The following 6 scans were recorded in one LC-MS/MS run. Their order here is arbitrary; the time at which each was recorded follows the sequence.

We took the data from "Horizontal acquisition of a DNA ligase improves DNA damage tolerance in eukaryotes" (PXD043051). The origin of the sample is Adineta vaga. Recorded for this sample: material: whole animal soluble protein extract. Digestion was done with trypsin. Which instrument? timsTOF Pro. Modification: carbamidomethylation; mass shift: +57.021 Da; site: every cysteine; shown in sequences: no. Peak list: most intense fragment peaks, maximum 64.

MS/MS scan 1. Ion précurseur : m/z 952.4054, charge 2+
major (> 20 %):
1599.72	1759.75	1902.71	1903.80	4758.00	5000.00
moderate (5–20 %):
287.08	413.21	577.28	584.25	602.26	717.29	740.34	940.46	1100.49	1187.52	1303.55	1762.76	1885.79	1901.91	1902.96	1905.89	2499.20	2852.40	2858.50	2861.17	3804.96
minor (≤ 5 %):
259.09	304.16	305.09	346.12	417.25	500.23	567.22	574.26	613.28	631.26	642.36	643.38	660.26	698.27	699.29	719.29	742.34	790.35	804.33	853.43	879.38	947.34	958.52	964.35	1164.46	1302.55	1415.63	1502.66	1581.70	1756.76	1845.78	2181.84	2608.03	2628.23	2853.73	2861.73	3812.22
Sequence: GSCPSLDSCSLYCIER, very high
Fragment matches: b3-H2O = 287.08, y2 = 304.16, b3 = 305.09, internal PSLD = 413.21, y3 = 417.25, internal PSLDS = 500.23, a6 = 574.26, y4 = 577.28, b6-H2O = 584.25, b6 = 602.26, b7 = 717.29, y5 = 740.34, b8 = 804.33, y6 = 853.43, y7 = 940.46, b9 = 964.35, y8 = 1100.49, b11 = 1164.46, y9 = 1187.52, y10 = 1302.55, y11 = 1415.63, y12 = 1502.66, y13-H2O = 1581.70, y13 = 1599.72, y14 = 1759.75, parent = 1903.80
Recorded at 56.0 min

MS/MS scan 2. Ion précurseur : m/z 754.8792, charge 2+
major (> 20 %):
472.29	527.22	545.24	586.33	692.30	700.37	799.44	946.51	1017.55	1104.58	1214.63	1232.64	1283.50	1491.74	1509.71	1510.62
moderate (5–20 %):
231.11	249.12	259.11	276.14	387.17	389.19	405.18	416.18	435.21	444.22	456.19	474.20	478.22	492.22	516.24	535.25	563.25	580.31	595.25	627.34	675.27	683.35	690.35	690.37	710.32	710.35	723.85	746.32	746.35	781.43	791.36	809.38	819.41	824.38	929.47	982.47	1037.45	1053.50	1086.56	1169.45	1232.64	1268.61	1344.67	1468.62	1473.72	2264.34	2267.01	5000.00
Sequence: EFQSAFVNNPTVR, very high
Fragment matches: a2 = 249.12, b2-H2O = 259.11, internal FQ = 276.14, b3-H2O = 387.17, b3 = 405.18, y4 = 472.29, b4-H2O = 474.20, a5 = 535.25, b5-H2O = 545.24, b5 = 563.25, y5 = 586.33, y6-NH3 = 683.35, y12(2+) = 690.35, b6-H2O = 692.30, y6 = 700.37, b6 = 710.32, y7-H2O = 781.43, y7 = 799.44, b7 = 809.38, y8 = 946.51, y9 = 1017.55, y10-H2O = 1086.56, y10 = 1104.58, y11-H2O = 1214.63, y11 = 1232.64
Another precursor seems to contribute: QLSQAYEVLSDEK (2+, m/z 755.38): y4 = 478.22, y6 = 690.37, y7 = 819.41, y8 = 982.47, y9 = 1053.50, y11 = 1268.61
Recorded at 45.8 min

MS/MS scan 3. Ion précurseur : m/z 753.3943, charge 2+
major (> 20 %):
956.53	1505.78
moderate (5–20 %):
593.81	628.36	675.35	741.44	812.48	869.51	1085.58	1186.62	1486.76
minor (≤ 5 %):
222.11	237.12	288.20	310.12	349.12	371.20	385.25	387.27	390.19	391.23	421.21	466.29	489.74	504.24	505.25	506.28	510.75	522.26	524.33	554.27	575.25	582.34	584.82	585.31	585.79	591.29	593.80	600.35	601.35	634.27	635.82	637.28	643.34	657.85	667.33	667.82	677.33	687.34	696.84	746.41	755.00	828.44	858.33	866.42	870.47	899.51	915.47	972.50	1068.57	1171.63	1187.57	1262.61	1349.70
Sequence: GVYTESGAIRPMPK, very high
Fragment matches: b4 = 421.21, y11-H2O(2+) = 584.82, y11(2+) = 593.81, y5 = 628.36, b6 = 637.28, y12(2+) = 675.35, y6 = 741.44, y7 = 812.48, y8 = 869.51, y9 = 956.53, y10-NH3 = 1068.57, y10 = 1085.58, y11 = 1186.62, b12 = 1262.61, y12 = 1349.70, parent = 1505.78
Recorded at 28.3 min

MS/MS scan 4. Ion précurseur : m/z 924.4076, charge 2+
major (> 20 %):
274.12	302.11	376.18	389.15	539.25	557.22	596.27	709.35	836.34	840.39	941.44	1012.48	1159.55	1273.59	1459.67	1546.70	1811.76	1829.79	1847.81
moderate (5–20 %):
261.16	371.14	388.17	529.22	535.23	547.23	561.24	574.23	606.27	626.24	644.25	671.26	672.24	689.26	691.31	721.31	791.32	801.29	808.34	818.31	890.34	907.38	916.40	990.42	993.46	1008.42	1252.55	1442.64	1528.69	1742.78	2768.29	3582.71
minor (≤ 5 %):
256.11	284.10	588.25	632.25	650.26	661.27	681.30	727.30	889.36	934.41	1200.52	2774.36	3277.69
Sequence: DWSWNFATMLGYDNK, very high
Fragment matches: y2 = 261.16, a2 = 274.12, b2-H2O = 284.10, b2 = 302.11, b3-H2O = 371.14, y3 = 376.18, b3 = 389.15, y4 = 539.25, b4-H2O = 557.22, y5 = 596.27, a5 = 661.27, b5-H2O = 671.26, b5-NH3 = 672.24, b5 = 689.26, y6 = 709.35, a6 = 808.34, b6 = 836.34, y7 = 840.39, b7-H2O = 889.36, b7 = 907.38, y8 = 941.44, b8-H2O = 990.42, b8 = 1008.42, y9 = 1012.48, y10 = 1159.55, b10 = 1252.55, y11 = 1273.59, y12-NH3 = 1442.64, y12 = 1459.67, y13-H2O = 1528.69, y13 = 1546.70, parent = 1847.81
Recorded at 95.5 min

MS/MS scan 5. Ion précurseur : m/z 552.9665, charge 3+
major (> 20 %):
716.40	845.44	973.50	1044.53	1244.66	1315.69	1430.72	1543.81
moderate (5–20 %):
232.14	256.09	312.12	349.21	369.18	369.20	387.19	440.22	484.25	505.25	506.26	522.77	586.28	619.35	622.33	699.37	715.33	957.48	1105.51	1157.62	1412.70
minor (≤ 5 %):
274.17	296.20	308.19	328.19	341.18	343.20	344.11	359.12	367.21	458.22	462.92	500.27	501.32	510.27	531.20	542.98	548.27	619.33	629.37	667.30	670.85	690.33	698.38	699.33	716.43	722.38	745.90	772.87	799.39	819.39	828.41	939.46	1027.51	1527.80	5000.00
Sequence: ILDASIAQEPIHHGR, very high
Fragment matches: y2 = 232.14, internal ASIA = 343.20, y3 = 369.20, internal LDAS = 387.19, b5 = 500.27, y4 = 506.26, y9(2+) = 522.77, y5 = 619.35, y6-NH3 = 699.37, y6 = 716.40, y7-NH3 = 828.41, y7 = 845.44, y8 = 973.50, y9-NH3 = 1027.51, y9 = 1044.53, y10 = 1157.62, y11 = 1244.66, y12 = 1315.69, y13-H2O = 1412.70, y13 = 1430.72, y14 = 1543.81
Recorded at 32.2 min

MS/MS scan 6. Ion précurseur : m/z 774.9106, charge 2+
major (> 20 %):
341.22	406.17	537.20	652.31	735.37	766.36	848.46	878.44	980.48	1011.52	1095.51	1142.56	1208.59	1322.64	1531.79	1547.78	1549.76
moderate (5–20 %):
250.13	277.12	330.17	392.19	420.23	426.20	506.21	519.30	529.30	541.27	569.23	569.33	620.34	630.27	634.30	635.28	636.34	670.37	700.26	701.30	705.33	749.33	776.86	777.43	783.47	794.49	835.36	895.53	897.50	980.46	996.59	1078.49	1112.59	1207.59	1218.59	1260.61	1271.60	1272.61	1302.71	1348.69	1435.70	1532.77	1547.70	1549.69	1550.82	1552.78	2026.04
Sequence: IINIDTLNPYMNK, very high
Fragment matches: b3 = 341.22, y3 = 392.19, internal NPYM = 506.21, b5 = 569.33, y5-NH3 = 635.28, y5 = 652.31, b6 = 670.37, y6-NH3 = 749.33, y6 = 766.36, b7 = 783.47, b8 = 897.50, y8 = 980.48, y9-NH3 = 1078.49, y9 = 1095.51, y10 = 1208.59, y11 = 1322.64, y12 = 1435.70
Another precursor seems to contribute: FEEMYLDTVCLK (2+, m/z 774.36): b2 = 277.12, y3 = 420.23, y4 = 519.30, b4 = 537.20, y5 = 620.34, b5 = 700.26, y6 = 735.37, y7 = 848.46, y8 = 1011.52, y9 = 1142.56, y10 = 1271.60
Recorded at 68.7 min